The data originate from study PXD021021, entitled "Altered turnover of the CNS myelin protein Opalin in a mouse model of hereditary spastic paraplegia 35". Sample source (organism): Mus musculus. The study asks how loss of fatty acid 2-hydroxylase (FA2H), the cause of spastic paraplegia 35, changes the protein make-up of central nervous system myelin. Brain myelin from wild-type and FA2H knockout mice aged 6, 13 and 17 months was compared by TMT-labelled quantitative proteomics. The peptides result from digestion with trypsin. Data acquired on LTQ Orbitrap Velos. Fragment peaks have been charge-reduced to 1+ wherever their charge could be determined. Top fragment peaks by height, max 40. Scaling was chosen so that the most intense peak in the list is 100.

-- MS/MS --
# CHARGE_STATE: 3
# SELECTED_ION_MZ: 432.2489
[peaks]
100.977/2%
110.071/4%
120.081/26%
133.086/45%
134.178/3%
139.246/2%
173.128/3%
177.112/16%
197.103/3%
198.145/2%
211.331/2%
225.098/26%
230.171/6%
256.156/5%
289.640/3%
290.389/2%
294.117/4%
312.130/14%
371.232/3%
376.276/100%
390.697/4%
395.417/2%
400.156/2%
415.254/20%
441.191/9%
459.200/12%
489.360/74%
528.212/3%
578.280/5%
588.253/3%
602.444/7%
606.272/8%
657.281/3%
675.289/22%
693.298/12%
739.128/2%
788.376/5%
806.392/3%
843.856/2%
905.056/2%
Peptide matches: {"SHSFFSLLK(+229.16)": "99%"}
Modifications: a TMT 6/10/11-plex tag on K9
Chemical formula: C59[13C]4H96N13[15N]O15
Precursor error: -2.7 ppm
Matched intensity: 71%
Protein: APC membrane recruitment protein 2 (Amer2, Q8CCJ4)
Residues: 152-160
Species: Mus musculus
Order taken from the database: S1-H2
Interpreted peaks: immonium H = 110.071, immonium F = 120.081, a(2) = 197.103, b(2) = 225.098, intact tag = 230.171, b(3)-H2O = 294.117, b(3) = 312.130, y(1) = 376.276, b(4)-H2O = 441.191, b(4) = 459.200, y(2) = 489.360, b(5)-H2O = 588.253, y(3) = 602.444, b(5) = 606.272, b(6)-H2O = 675.289, b(6) = 693.298, b(7)-H2O = 788.376, b(7) = 806.392